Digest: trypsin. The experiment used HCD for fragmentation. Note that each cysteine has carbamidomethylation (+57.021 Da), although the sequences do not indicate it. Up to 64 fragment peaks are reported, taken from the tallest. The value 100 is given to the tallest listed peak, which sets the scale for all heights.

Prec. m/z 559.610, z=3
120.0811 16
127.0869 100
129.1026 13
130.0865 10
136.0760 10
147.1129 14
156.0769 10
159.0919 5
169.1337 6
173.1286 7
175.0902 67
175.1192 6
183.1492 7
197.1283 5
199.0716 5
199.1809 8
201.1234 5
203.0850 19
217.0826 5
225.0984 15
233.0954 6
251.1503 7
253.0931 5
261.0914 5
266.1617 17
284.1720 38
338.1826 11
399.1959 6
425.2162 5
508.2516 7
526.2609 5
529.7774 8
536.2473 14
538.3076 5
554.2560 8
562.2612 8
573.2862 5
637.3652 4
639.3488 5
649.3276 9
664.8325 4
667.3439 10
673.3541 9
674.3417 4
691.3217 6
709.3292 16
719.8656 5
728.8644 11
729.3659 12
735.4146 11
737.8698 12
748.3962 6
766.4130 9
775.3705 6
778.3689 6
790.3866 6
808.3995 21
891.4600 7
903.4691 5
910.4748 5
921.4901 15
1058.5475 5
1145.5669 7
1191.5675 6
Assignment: AMESLSHLVFYDHK
Confidence: confident
Calculated mass: 1675.8028 Da | Bond coverage: 11 of 13 | Precursor neutral mass: 1675.808 Da | Order not fixed by the main ion series: A1-M2, S4-L5
Peak identities: 147.1129 (y1) | 284.1720 (y2) | 399.1959 (y3) | 562.2612 (y4) | 709.3292 (y5) | 808.3995 (y6) | 921.4901 (y7) | 1058.5475 (y8) | 529.7774 (y8++) | 1145.5669 (y9) | 573.2862 (y9++) | 673.3541 (y11++) | 737.8698 (y12++) | 203.0850 (b2) | 129.1026 (y1-H2O) | 130.0865 (y1-NH3) | 266.1617 (y2-H2O) | 691.3217 (y5-H2O) | 790.3866 (y6-H2O) | 903.4691 (y7-H2O) | 664.8325 (y11-NH3++) | 728.8644 (y12-H2O++) | 729.3659 (y12-NH3++) | 175.0902 (a2) | 173.1286 (int SL-CO) | 199.0716 (int ES-H2O) | 201.1234 (int SL) | 217.0826 (int ES) | 225.0984 (int SH) | 233.0954 (int ME-CO) | 251.1503 (int HL) | 253.0931 (int DH) | 261.0914 (int ME) | 338.1826 (int LSH) | 425.2162 (int SLSH) | 120.0811 (imm F) | 136.0760 (imm Y)